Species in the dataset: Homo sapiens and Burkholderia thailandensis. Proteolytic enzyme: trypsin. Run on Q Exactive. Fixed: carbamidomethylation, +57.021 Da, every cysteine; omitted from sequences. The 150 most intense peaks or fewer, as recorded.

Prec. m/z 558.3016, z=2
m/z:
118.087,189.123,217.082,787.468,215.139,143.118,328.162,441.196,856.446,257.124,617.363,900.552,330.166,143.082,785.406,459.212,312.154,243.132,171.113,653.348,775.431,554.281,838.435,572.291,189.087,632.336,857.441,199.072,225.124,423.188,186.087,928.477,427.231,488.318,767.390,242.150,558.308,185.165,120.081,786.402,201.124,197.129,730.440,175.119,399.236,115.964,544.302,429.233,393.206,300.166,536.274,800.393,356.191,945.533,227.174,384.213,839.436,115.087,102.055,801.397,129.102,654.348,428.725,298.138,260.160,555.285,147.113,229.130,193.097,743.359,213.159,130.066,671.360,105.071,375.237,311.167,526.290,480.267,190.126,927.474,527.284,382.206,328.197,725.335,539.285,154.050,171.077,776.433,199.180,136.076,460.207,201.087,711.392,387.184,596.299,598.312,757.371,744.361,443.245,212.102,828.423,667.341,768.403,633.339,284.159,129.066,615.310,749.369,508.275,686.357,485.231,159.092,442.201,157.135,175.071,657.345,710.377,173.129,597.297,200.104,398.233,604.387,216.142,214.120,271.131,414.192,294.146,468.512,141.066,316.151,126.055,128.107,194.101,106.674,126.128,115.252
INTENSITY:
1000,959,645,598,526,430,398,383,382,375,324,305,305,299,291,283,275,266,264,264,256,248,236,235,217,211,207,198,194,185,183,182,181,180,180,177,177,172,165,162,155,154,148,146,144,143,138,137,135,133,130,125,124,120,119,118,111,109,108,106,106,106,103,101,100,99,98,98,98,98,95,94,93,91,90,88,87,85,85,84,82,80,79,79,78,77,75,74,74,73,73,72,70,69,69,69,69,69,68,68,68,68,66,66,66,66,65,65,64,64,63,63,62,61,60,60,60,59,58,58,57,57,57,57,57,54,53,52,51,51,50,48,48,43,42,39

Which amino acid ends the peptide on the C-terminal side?
V (valine).

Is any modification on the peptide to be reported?
No, none.

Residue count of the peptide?
Residues: 12.

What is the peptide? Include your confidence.
ELSEIVGGAAAV [almost certain]

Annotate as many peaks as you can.
102.055 is a1 | 118.087 is y1 | 171.113 is y2-H2O | 186.087 is GGA internal | 189.123 is y2 | 190.126 is y2 13C | 200.104 is GAA internal | 214.120 is VGG internal | 215.139 is a2 | 216.142 is a2 13C | 225.124 is b2-H2O | 242.150 is y3-H2O | 243.132 is b2 | 257.124 is GGAA internal | 260.160 is y3 | 312.154 is b3-H2O | 330.166 is b3 | 429.233 is SEIV internal | 441.196 is b4-H2O | 442.201 is b4-H2O 13C | 459.212 is b4 | 544.302 is y7 | 554.281 is b5-H2O | 555.285 is b5-H2O 13C | 572.291 is b5 | 653.348 is b6-H2O | 654.348 is b6-H2O 13C | 671.360 is b6 | 710.377 is b7-H2O | 767.390 is b8-H2O | 785.406 is b8 | 838.435 is b9-H2O | 839.436 is b9-H2O 13C | 856.446 is b9 | 927.474 is b10